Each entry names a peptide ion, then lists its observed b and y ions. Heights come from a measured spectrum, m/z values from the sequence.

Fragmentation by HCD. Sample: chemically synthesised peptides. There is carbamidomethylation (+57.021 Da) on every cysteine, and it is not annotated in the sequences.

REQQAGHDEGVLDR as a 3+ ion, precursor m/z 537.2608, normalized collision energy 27
#1 175.119[57] = y_1
#2 271.638[6] = b_4^2
#3 286.151[2] = b_2
#4 290.146[3] = y_2
#5 307.156[3] = b_5^2
#6 403.230[17] = y_3
#7 404.196[65] = b_7^2
#8 414.210[3] = b_3
#9 461.710[100] = b_8^2
#10 470.728[49] = y_8^2
#11 499.239[18] = y_9^2
#12 502.298[7] = y_4
#13 526.231[75] = b_9^2
#14 534.757[9] = y_10^2
#15 542.268[16] = b_4
#16 554.742[37] = b_10^2
#17 559.320[54] = y_5
#18 604.276[27] = b_11^2
#19 613.305[17] = b_5
#20 660.818[7] = b_12^2
#21 670.327[66] = b_6
#22 688.362[63] = y_6
#23 718.332[72] = b_13^2
#24 727.337[5] = y_13^2
#25 803.389[86] = y_7
#26 807.386[5] = b_7
#27 922.413[2] = b_8
#28 940.448[5] = y_8
#29 997.470[8] = y_9

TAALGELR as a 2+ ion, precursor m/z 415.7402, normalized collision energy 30
#1 173.092[68] = b_2
#2 175.119[27] = y_1
#3 244.129[37] = b_3
#4 288.203[27] = y_2
#5 294.179[7] = y_5^2
#6 474.267[61] = y_4
#7 587.351[49] = y_5
#8 658.388[100] = y_6
#9 729.425[11] = y_7

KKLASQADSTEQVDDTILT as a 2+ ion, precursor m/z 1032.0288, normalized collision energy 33
#1 233.150[35] = y_2
#2 257.197[20] = b_2
#3 370.281[24] = b_3
#4 441.318[33] = b_4
#5 515.780[7] = b_10^2
#6 528.350[15] = b_5
#7 580.301[28] = b_11^2
#8 644.331[100] = b_12^2
#9 656.409[33] = b_6
#10 693.865[62] = b_13^2
#11 727.446[30] = b_7
#12 751.378[54] = b_14^2
#13 808.892[72] = b_15^2
#14 842.473[49] = b_8
#15 859.416[74] = b_16^2
#16 915.958[35] = b_17^2
#17 929.505[14] = b_9
#18 1030.553[19] = b_10
#19 1159.595[39] = b_11
#20 1287.654[26] = b_12
#21 1386.722[16] = b_13

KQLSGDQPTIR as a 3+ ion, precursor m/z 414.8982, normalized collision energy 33
#1 175.119[36] = y_1
#2 195.129[1] = y_3^2
#3 229.142[1] = b_4^2
#4 243.655[33] = y_4^2
#5 257.161[7] = b_2
#6 257.653[1] = b_5^2
#7 288.203[15] = y_2
#8 315.166[4] = b_6^2
#9 365.198[1] = y_6^2
#10 370.245[16] = b_3
#11 389.251[34] = y_3
#12 457.277[6] = b_4
#13 486.303[100] = y_4
#14 514.298[9] = b_5
#15 614.362[2] = y_5
#16 629.325[20] = b_6
#17 729.389[1] = y_6
#18 757.384[3] = b_7

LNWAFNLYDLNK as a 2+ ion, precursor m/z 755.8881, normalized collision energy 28
#1 147.113[9] = y_1
#2 228.134[90] = b_2
#3 261.156[27] = y_2
#4 374.240[22] = y_3
#5 414.214[48] = b_3
#6 440.232[13] = y_7^2
#7 485.251[17] = b_4
#8 489.267[34] = y_4
#9 513.766[1] = y_8^2
#10 632.319[7] = b_5
#11 642.325[11] = y_10^2
#12 652.330[45] = y_5
#13 699.346[2] = y_11^2
#14 746.362[3] = b_6
#15 765.414[24] = y_6
#16 859.446[3] = b_7
#17 879.457[52] = y_7
#18 1022.509[1] = b_8
#19 1026.526[100] = y_8
#20 1097.563[74] = y_9
#21 1137.536[1] = b_9
#22 1250.620[1] = b_10
#23 1283.642[42] = y_10
#24 1364.663[1] = b_11
#25 1397.685[4] = y_11

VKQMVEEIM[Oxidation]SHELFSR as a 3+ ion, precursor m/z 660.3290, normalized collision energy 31
#1 175.119[31] = y_1
#2 228.171[56] = b_2
#3 356.229[48] = b_3
#4 394.706[10] = y_6^2
#5 409.219[12] = y_3
#6 511.740[12] = y_8^2
#7 522.303[35] = y_4
#8 568.282[13] = y_9^2
#9 632.803[18] = y_10^2
#10 651.346[45] = y_5
#11 697.324[35] = y_11^2
#12 746.859[56] = y_12^2
#13 788.405[17] = y_6
#14 812.379[99] = y_13^2
#15 844.423[36] = b_7
#16 875.437[62] = y_7
#17 876.408[100] = y_14^2
#18 1022.472[34] = y_8

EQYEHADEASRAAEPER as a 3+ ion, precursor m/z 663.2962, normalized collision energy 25
#1 175.119[18] = y_1
#2 258.108[34] = b_2
#3 401.214[27] = y_3
#4 493.754[35] = y_9^2
#5 558.276[65] = y_10^2
#6 651.308[45] = y_12^2
#7 672.331[5] = y_6
#8 687.273[7] = b_5
#9 719.837[75] = y_13^2
#10 784.358[61] = y_14^2
#11 794.337[21] = b_14^2
#12 865.890[100] = y_15^2
#13 873.337[24] = b_7
#14 907.385[10] = b_16^2

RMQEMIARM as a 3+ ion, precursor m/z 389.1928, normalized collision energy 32
#1 150.058[17] = y_1
#2 288.149[35] = b_2
#3 377.197[69] = y_3
#4 416.207[43] = b_3
#5 490.281[73] = y_4
#6 545.250[100] = b_4
#7 621.321[21] = y_5
#8 676.291[11] = b_5

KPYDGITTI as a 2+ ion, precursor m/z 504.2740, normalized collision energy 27
#1 132.102[80] = y_1
#2 226.155[12] = b_2
#3 233.150[96] = y_2
#4 334.197[11] = y_3
#5 388.203[5] = b_7^2
#6 389.218[4] = b_3
#7 504.303[33] = y_5
#8 561.267[15] = b_5
#9 674.351[86] = b_6
#10 775.398[100] = b_7
#11 876.446[94] = b_8

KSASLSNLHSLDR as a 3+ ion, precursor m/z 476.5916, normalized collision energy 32
#1 175.119[36] = y_1
#2 216.134[5] = b_2
#3 287.171[2] = b_3
#4 290.146[7] = y_2
#5 314.164[30] = y_5^2
#6 370.706[7] = y_6^2
#7 374.203[3] = b_4
#8 403.230[14] = y_3
#9 427.728[7] = y_7^2
#10 469.756[2] = b_9^2
#11 471.244[47] = y_8^2
#12 487.287[4] = b_5
#13 490.262[100] = y_4
#14 513.272[3] = b_10^2
#15 527.786[17] = y_9^2
#16 571.302[39] = y_10^2
#17 574.320[4] = b_6
#18 606.820[28] = y_11^2
#19 627.321[97] = y_5
#20 627.328[97] = b_12^2
#21 650.336[52] = y_12^2
#22 688.362[15] = b_7
#23 740.405[23] = y_6
#24 801.446[11] = b_8
#25 854.448[23] = y_7
#26 941.480[55] = y_8
#27 1054.564[10] = y_9
#28 1141.596[11] = y_10

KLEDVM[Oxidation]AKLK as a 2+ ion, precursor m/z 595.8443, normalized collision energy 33
#1 147.113[76] = y_1
#2 242.186[34] = b_2
#3 260.197[46] = y_2
#4 353.220[8] = y_6^2
#5 371.229[16] = b_3
#6 388.292[20] = y_3
#7 459.329[11] = y_4
#8 466.250[10] = b_8^2
#9 486.256[23] = b_4
#10 522.792[21] = b_9^2
#11 531.797[7] = y_9^2
#12 585.324[16] = b_5
#13 606.364[13] = y_5
#14 705.433[21] = y_6
#15 732.360[7] = b_6
#16 803.397[40] = b_7
#17 820.460[41] = y_7
#18 931.492[38] = b_8
#19 949.502[100] = y_8
#20 1044.576[18] = b_9
#21 1062.586[78] = y_9